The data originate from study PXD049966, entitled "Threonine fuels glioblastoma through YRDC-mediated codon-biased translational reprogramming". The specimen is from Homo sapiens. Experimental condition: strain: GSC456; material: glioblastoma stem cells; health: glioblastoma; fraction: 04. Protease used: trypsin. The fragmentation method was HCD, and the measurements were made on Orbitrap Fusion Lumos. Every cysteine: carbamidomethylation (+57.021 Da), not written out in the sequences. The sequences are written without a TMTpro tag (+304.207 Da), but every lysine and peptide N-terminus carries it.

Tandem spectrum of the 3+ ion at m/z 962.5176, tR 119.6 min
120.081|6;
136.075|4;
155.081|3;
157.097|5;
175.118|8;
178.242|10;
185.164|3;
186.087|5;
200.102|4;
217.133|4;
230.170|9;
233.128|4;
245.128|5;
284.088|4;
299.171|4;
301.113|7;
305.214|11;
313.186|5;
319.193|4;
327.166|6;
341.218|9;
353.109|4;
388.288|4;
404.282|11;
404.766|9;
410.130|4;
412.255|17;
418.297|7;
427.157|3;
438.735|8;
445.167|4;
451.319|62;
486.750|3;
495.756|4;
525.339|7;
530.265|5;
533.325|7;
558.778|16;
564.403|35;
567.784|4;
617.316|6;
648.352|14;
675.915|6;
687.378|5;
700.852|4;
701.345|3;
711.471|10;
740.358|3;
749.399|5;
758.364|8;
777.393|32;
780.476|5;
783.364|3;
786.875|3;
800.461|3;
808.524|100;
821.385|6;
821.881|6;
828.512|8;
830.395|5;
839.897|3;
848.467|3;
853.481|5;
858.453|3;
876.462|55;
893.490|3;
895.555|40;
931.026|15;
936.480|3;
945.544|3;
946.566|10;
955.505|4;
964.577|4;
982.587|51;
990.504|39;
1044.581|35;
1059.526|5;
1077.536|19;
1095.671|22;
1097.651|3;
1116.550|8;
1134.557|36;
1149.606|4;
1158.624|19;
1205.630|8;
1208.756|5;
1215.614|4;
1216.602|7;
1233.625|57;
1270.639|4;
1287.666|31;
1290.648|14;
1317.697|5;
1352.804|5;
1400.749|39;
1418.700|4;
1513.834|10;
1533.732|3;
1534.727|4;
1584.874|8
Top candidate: VEDEVNSGVGQDGSLLSSPFLK, confident
Mods: only the fixed ones | Formula: C114[13C]14H207N27[15N]4O43 | Theoretical neutral mass: 2884.5315 Da | Matched intensity: 62% | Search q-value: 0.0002 | Precursor neutral mass: 2884.531 Da
Marked peaks: 120.081 (imm. F) | 157.097 (internal-GV) | 186.087 (internal-GQ) | 217.133 (internal-PF-CO) | 245.128 (internal-PF) | 301.113 (internal-GQD) | 305.214 (cleaved tag) | 404.282 (b1) | 404.766 (y4++) | 451.319 (y1) | 533.325 (b2) | 564.403 (y2) | 648.352 (b3) | 711.471 (y3) | 749.399 (a4) | 777.393 (b4) | 808.524 (y4) | 848.467 (a5) | 858.453 (b5-H2O) | 876.462 (b5) | 895.555 (y5) | 964.577 (y6-H2O) | 982.587 (y6) | 990.504 (b6) | 1059.526 (b7-H2O) | 1077.536 (b7) | 1095.671 (y7) | 1116.550 (b8-H2O) | 1134.557 (b8) | 1205.630 (a9) | 1208.756 (y8) | 1215.614 (b9-H2O) | 1216.602 (b9-NH3) | 1233.625 (b9) | 1290.648 (b10) | 1352.804 (y10) | 1418.700 (b11) | 1533.732 (b12) | 1534.727 (b12 M+1)